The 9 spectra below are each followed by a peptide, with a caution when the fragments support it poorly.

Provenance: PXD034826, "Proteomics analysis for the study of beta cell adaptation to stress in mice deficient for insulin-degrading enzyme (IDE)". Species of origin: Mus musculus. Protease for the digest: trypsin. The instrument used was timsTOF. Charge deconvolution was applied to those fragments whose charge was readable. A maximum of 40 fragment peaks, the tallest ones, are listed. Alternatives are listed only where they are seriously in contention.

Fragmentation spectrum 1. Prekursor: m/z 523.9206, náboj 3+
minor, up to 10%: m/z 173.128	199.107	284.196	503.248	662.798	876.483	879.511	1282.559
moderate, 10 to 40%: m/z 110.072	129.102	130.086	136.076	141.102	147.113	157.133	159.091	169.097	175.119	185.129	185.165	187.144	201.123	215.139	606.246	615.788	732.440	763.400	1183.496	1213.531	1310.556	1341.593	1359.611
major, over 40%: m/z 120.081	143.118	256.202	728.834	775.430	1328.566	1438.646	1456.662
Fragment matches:
y1	147.113
y10(2+)	615.788
y11	1359.611
y12	1456.662
y12(2+)	728.834
y1-H2O	129.102
y1-NH3	130.086
y10-NH3	1213.531
y11-H2O	1341.593
y12-H2O	1438.646
int ALV	284.196
immonium Y	136.076
Ranked matches: {"LPENYEELNALVK plus a calcium ion in place of two protons (+37.947 Da), site not determined": "40%"}

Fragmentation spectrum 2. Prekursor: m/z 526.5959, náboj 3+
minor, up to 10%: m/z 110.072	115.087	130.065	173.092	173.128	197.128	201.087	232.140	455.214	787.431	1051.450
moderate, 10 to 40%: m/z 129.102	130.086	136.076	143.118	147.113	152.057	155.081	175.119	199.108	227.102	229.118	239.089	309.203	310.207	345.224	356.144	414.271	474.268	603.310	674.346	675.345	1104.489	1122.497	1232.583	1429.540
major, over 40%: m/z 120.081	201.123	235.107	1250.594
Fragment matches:
y1	147.113
y12	1250.594
y13(2+)	675.345
b2	229.118
y1-H2O	129.102
y1-NH3	130.086
y12-H2O	1232.583
a2	201.123
Ranked matches: {"DIVPGDIVEIAVGDK, carrying a calcium ion in place of two protons (+37.947 Da) at an undetermined site": "35%"}

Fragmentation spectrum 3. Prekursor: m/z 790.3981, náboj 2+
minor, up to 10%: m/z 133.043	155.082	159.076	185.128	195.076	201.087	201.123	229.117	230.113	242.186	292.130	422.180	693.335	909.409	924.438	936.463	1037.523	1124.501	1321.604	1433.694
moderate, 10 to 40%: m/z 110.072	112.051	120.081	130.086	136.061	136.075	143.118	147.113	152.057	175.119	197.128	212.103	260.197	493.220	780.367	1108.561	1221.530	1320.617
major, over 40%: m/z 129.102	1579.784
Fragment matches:
y1	147.113
y2	260.197
y8	924.438
y9	1037.523
y10	1108.561
b2	159.076
b3	230.113
b12	1221.530
b13	1320.617
b14	1433.694
y1-H2O	129.102
y1-NH3	130.086
y2-H2O	242.186
b3-H2O	212.103
precursor	1579.784
Ranked matches: {"ASAELALGENNEVLK + a sodium ion in place of a proton (+21.982 Da) (site open)": "90%"}
Organism: Mus musculus

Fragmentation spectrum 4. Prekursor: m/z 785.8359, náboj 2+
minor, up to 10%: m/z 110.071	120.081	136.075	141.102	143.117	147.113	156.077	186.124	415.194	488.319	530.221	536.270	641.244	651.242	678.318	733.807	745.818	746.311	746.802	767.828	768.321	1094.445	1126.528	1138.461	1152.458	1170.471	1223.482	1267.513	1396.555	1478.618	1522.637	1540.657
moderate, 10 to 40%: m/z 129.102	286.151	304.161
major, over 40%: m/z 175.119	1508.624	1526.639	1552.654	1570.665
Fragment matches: nothing assigned
Ranked matches: unknown

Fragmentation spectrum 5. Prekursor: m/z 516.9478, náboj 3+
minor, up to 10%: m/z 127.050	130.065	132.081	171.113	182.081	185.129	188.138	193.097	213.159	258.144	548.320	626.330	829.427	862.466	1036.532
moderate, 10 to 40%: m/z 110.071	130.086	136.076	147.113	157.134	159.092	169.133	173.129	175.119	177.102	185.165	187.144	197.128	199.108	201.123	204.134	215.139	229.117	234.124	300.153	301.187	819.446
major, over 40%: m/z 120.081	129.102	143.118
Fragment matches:
y1	147.113
y8	1036.532
b1	171.113
y1-H2O	129.102
y1-NH3	130.086
y2-NH3	258.144
a1	143.118
immonium F	120.081
Ranked matches: {"[+57.0215]-LQTLKEELDFQK": "40%"}

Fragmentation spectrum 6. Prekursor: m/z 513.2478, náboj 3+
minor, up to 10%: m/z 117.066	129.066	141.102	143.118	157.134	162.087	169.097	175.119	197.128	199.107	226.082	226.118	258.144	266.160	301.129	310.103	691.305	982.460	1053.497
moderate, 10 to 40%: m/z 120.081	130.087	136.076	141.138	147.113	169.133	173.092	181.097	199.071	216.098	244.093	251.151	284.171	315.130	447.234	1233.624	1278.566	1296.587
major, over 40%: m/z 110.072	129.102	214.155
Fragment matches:
y1	147.113
y2	284.171
y3	447.234
y5	691.305
y7	982.460
y8	1053.497
y10	1296.587
b1	129.066
y1-H2O	129.102
y1-NH3	130.087
y2-H2O	266.160
y10-H2O	1278.566
a2	214.155
int NE-CO	216.098
int NE-H2O	226.082
int NE	244.093
int KE	258.144
int YH	301.129
int NEA	315.130
immonium H	110.072
immonium Y	136.076
Ranked matches: {"[+57.0215]-AINEAYKEDYHK": "85%"}
PTMs: carbamidomethylation on the N-terminus; Mass error: +0.5 ppm; Intensity explained: 69%; Bonds covered: 8 of 11

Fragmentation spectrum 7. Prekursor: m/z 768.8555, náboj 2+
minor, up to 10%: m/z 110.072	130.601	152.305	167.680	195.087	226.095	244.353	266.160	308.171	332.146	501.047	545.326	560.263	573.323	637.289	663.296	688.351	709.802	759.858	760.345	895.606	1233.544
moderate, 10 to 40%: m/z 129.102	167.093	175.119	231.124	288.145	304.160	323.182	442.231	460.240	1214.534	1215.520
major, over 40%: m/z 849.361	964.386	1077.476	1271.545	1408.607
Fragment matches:
y1	175.119
y2	304.160
y5	663.296
y7	849.361
y8	964.386
y9	1077.476
y10	1214.534
y11	1408.607
b2	323.182
b3	460.240
b4	573.323
b5	688.351
b10	1233.544
b3-H2O	442.231
b10-H2O	1215.520
a4	545.326
precursor-H2O(2+)	759.858
precursor-NH3(2+)	760.345
int H[+57.0215]H	332.146
immonium H	110.072
Ranked matches: {"KH[+57.0215]HLDGETEEER": "45%", "KHH[+57.0215]LDGETEEER": "25%"}

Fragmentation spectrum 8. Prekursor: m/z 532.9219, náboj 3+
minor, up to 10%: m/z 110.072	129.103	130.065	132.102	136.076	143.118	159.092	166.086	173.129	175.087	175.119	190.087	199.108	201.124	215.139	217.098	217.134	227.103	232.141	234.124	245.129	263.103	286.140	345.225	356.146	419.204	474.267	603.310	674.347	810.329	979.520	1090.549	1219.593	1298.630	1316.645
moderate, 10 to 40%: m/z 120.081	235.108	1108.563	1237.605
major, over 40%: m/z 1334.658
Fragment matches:
y1	175.119
y2	232.141
y3	345.225
y4	474.267
y5	603.310
y6	674.347
y10	1108.563
y11	1237.605
y12	1334.658
b2	263.103
b7	810.329
y10-H2O	1090.549
y11-H2O	1219.593
y12-H2O	1316.645
a2	235.108
int PE-CO	199.108
int FP-CO	217.134
int PE	227.103
int FP	245.129
immonium F	120.081
Ranked matches: {"DFPEEVAIAEELGR and a sodium ion in place of a proton (+21.982 Da), position not fixed by the fragments": "90%"}
Organism: Mus musculus

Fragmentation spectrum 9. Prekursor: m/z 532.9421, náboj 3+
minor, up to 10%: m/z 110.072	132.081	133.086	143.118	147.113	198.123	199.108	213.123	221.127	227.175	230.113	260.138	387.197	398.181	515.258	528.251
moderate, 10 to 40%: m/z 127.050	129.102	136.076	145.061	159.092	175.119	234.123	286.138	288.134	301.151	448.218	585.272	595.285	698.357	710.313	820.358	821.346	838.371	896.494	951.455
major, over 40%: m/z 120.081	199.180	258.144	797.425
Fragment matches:
y1	175.119
y4	528.251
y5	585.272
y6	698.357
y7	797.425
y8	896.494
b2	286.138
a1	145.061
a2	258.144
int GAT	230.113
int TW-CO	260.138
int TW	288.134
immonium H	110.072
immonium W	159.092
Ranked matches: {"[+57.0215]-DLGATWVVLGHSER": "50%", "D[+57.0215]LGATWVVLGHSER": "15%"}